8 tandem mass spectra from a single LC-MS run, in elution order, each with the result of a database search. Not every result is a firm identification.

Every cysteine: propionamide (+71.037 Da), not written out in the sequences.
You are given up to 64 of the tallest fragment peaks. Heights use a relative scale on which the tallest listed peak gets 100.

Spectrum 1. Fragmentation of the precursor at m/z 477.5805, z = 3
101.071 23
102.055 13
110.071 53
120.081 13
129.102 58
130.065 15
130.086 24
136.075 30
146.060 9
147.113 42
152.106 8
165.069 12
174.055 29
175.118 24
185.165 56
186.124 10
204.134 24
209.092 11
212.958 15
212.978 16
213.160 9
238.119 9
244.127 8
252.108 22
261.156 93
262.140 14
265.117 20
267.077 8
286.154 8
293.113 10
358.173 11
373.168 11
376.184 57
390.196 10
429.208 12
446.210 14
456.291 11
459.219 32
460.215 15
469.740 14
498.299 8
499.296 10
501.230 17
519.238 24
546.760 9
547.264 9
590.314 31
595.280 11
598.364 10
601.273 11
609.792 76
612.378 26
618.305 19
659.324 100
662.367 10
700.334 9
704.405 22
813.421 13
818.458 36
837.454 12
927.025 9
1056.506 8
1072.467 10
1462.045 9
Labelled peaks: 101.07 = Q immonium, 102.06 = E immonium, 129.10 = y1-H2O, 130.09 = y1-NH3, 147.11 = y1, 185.17 = a2, 213.16 = b2, 244.13 = y2-H2O, 262.14 = y2, 373.17 = y3-NH3, 390.20 = y3, 498.30 = b4, 501.23 = y4-H2O, 519.24 = y4, 601.27 = y5-NH3, 609.79 = y9^2, 618.31 = y5, 659.32 = y10^2, 813.42 = b6
ID: IVREPW(+31.99)VEQDK
ID confidence: probable
Measured neutral mass: 1429.720 Da

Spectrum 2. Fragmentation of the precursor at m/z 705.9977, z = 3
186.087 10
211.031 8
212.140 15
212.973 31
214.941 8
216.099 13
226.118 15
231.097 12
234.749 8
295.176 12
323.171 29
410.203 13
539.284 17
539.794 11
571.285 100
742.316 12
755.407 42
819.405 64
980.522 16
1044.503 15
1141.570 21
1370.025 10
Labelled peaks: 186.09 = b2, 216.10 = NT internal, 226.12 = QP internal, 323.17 = QPP internal, 410.20 = y7^2, 539.28 = y10-CH4SO^2, 571.29 = y10^2, 742.32 = b7-H2O, 755.41 = y7-CH4SO, 819.41 = y7, 1044.50 = y9, 1141.57 = y10
ID: ANTNMEVSQPPQPALEM(+15.99)SR
ID confidence: possible
Measured neutral mass: 2114.971 Da

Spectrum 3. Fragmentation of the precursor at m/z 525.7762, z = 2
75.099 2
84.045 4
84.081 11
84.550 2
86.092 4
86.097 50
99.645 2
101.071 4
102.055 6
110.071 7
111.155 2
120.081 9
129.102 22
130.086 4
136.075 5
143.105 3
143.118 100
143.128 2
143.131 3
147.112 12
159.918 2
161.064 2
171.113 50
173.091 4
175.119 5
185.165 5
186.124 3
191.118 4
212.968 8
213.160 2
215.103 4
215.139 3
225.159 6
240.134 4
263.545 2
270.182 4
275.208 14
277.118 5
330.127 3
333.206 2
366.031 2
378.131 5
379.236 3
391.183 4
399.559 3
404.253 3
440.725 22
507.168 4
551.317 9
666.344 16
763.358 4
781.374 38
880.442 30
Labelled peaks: 84.05 = E-H2O immonium, 84.08 = K-NH3 immonium, 86.10 = L/I immonium, 102.06 = E immonium, 120.08 = F immonium, 129.10 = y1-H2O, 130.09 = y1-NH3, 143.12 = a2, 147.11 = y1, 171.11 = b2, 185.17 = LV-CO internal, 213.16 = LV internal, 215.10 = VD internal, 270.18 = b3, 275.21 = y2, 277.12 = FE internal, 330.13 = VDD internal, 378.13 = DDF internal, 404.25 = y3, 440.73 = y7^2, 551.32 = y4, 666.34 = y5, 763.36 = y6-H2O, 781.37 = y6, 880.44 = y7
ID: GLVDDFEKK
ID confidence: confident
Measured neutral mass: 1049.538 Da

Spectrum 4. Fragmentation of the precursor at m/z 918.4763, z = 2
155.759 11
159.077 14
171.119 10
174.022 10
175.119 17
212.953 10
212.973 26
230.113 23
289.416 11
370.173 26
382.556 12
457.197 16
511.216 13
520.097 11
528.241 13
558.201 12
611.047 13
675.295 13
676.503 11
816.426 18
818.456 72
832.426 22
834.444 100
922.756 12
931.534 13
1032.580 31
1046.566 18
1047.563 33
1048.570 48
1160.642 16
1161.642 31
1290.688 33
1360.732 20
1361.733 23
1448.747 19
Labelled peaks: 159.08 = b2, 175.12 = y1, 230.11 = TQ internal, 370.17 = b4-H2O, 457.20 = b5-H2O, 528.24 = b6-H2O, 675.30 = b7, 816.43 = y7-H2O, 834.44 = y7, 1048.57 = y9, 1161.64 = y10, 1290.69 = y11, 1361.73 = y12, 1448.75 = y13
ID: SATQSAEITIP(+15.99)VTFQAR
ID confidence: possible
Measured neutral mass: 1834.938 Da

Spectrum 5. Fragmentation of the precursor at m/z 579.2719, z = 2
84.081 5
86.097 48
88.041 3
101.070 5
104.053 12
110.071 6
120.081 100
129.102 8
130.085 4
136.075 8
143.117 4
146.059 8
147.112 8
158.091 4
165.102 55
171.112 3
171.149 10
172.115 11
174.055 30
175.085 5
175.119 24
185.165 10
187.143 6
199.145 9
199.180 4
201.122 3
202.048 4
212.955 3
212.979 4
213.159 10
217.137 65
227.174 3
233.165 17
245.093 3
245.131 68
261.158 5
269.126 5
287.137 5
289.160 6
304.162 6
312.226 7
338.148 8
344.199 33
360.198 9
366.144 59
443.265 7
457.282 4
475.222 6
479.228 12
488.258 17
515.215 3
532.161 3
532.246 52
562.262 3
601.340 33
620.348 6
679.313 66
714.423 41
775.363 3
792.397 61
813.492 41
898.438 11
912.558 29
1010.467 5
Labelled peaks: 86.10 = L/I immonium, 120.08 = F immonium, 158.09 = y1-NH3, 175.12 = y1, 233.17 = LF-CO internal, 261.16 = LF internal, 287.14 = y2-NH3, 304.16 = y2, 338.15 = a2, 366.14 = b2, 475.22 = y4, 479.23 = b3, 515.22 = y5-NH3, 532.25 = y5, 679.31 = y6, 792.40 = y7, 1010.47 = y8
ID: FW(+31.99)LFGGNER
ID confidence: probable
Measured neutral mass: 1156.529 Da

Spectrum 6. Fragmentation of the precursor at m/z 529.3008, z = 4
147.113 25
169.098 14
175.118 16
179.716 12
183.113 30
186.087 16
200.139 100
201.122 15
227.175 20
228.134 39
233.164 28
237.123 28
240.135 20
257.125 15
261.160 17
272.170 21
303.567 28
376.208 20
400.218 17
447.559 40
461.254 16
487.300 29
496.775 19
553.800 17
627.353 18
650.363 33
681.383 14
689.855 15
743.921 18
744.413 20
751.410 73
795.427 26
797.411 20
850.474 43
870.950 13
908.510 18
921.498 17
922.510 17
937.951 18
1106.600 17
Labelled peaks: 169.10 = AP internal, 175.12 = y1, 183.11 = VT-H2O internal, 186.09 = NA internal, 200.14 = a2, 201.12 = VT internal, 228.13 = b2, 240.14 = APA internal, 257.13 = NAA internal, 272.17 = y2, 376.21 = y6^2, 400.22 = AEKA internal, 461.25 = y8^2, 487.30 = y4, 496.78 = y9^2, 553.80 = y10^2, 627.35 = b6, 650.36 = y5, 743.92 = y14^2, 751.41 = y6, 795.43 = b8, 850.47 = y7, 908.51 = b9, 921.50 = y8, 1106.60 = y10
ID: NLAEKAPALVNAAVTYSKPR via the M+1 peak
ID confidence: confident
Measured neutral mass: 2113.174 Da (M+1 peak)

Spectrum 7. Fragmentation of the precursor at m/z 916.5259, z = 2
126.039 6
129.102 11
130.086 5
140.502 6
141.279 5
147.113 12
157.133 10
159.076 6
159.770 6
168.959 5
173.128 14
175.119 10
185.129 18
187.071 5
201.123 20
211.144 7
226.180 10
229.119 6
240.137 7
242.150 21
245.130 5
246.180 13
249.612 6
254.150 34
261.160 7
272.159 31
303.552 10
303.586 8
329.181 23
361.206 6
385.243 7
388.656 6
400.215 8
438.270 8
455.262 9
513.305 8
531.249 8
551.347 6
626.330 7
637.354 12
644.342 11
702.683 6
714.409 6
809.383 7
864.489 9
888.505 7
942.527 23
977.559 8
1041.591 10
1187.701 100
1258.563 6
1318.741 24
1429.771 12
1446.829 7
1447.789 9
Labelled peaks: 129.10 = y1-H2O, 130.09 = y1-NH3, 147.11 = y1, 157.13 = a2, 159.08 = AS internal, 173.13 = SL-CO internal, 185.13 = b2, 201.12 = SL internal, 211.14 = PL internal, 229.12 = LD internal, 242.15 = LQ internal, 246.18 = y2, 254.15 = b3-H2O, 272.16 = b3, 329.18 = SLQ internal, 361.21 = y3, 385.24 = b4, 438.27 = PLLN internal, 513.31 = b5, 626.33 = b6-H2O, 637.35 = y5, 644.34 = b6, 864.49 = y7, 977.56 = y8, 1187.70 = y10, 1318.74 = y11, 1429.77 = y12-NH3
ID: IASLQMPLLNLYLDVK via the M+1 peak
ID confidence: confident
Measured neutral mass: 1831.037 Da (M+1 peak)

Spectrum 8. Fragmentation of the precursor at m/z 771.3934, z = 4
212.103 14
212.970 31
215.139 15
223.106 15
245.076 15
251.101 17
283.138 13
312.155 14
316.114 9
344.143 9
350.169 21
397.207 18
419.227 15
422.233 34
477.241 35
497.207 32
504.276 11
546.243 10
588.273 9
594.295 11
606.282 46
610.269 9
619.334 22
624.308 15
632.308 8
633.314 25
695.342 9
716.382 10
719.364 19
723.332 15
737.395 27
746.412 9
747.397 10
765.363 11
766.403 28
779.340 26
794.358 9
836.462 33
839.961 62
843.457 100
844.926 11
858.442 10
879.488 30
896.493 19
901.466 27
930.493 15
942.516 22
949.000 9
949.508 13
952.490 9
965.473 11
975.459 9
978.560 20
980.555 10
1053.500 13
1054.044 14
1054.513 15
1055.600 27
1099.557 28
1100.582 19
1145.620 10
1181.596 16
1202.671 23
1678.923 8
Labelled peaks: 223.11 = a2, 251.10 = b2, 283.14 = PNA internal, 312.16 = PVD internal, 316.11 = DEA internal, 344.14 = VDE internal, 350.17 = b3, 422.23 = y7^2, 477.24 = PLEH internal, 497.21 = b4, 504.28 = y4, 624.31 = PLEHF internal, 633.31 = y5, 737.40 = PLEHFL internal, 746.41 = y6, 779.34 = b7, 839.96 = y14^2, 843.46 = y7, 896.49 = y15^2, 942.52 = y8, 975.46 = b9, 1054.04 = y18^2, 1055.60 = y9, 1202.67 = y10, 1678.92 = y14
ID: SYVM(+15.99)PNAPVDEAIPLEHFLVPIESIER via the M+1 peak
ID confidence: confident
Measured neutral mass: 3081.544 Da (M+1 peak)

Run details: The biological source of the sample is Bos taurus. Sample conditions: strain: German Holstein; material: kidney cortex and medulla; medium: total mixed ration, 15% crude protein. Proteins were digested with trypsin. Instrument = Q Exactive HF.